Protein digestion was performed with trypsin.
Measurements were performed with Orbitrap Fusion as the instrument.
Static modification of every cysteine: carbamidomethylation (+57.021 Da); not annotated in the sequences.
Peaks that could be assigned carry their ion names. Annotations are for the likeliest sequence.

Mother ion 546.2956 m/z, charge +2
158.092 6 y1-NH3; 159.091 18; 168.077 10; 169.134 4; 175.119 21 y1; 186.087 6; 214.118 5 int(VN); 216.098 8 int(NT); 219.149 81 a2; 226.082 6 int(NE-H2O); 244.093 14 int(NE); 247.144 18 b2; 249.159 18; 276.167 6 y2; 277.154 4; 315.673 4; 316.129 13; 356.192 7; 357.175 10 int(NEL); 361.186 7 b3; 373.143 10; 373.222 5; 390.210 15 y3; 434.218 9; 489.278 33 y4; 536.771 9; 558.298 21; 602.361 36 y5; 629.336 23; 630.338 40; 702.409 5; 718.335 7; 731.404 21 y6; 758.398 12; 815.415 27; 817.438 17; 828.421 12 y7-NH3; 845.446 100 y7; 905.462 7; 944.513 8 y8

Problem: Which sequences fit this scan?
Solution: FVNELVNTR (99%)
Apparently also in the isolation window: QGFGAPVGMAR (2+, m/z 545.78): 186.09 -> b2, 434.22 -> y4, 630.34 -> y6, 758.40 -> y8, 905.46 -> y9